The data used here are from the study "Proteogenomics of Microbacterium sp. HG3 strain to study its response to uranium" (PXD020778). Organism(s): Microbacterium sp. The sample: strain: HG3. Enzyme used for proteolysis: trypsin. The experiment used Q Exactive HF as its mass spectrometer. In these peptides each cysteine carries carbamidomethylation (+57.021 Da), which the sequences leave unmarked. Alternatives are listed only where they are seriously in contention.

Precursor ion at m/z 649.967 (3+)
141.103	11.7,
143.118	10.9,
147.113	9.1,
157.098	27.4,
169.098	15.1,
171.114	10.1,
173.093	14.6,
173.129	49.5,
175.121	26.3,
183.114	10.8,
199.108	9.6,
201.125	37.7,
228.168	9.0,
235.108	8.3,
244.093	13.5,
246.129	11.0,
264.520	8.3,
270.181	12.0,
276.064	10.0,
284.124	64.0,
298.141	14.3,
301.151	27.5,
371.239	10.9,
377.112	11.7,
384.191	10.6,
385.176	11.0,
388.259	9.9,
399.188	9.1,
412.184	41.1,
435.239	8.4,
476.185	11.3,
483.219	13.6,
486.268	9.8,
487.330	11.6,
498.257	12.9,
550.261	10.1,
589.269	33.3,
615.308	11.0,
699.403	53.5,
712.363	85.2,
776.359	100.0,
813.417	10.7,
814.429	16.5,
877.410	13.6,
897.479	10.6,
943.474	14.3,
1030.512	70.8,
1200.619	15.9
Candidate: VTDCIPADQATPEDLM[+15.9949]R
How sure: 0.99
Other possibilities: -
Elemental formula: C79H130N22O31S2; Monoisotopic mass: 1946.8714 Da; Bond coverage: 8 of 16; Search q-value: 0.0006; Neutral mass: 1946.879 Da; Residues the ladder does not order: V1-T2, D3-C4, P6-A10, P12-E13, L15-M16
Labelled peaks:
m/z 175.12: y1
m/z 435.24: y3
m/z 550.26: y4
m/z 776.36: y6
m/z 877.41: y7
m/z 201.13: b2
m/z 476.19: b4
m/z 589.27: b5
m/z 371.24: y3-64
m/z 486.27: y4-64
m/z 615.31: y5-64
m/z 712.36: y6-64
m/z 813.42: y7-64
m/z 183.11: b2-18
m/z 298.14: b3-18
m/z 173.13: a2
m/z 284.12: int. PAD
m/z 301.15: int. QAT
m/z 377.11: int. TDC
m/z 399.19: int. ATPE
m/z 412.18: int. PADQ
m/z 483.22: int. PADQA
Probable second peptide in the scan: VGLSEDPDVQIK [z=2] - y1 147.11, b2 157.10, b3 270.18, y3 388.26, y6 699.40, y7 814.43, y8 943.47, y9 1030.51, y11 1200.62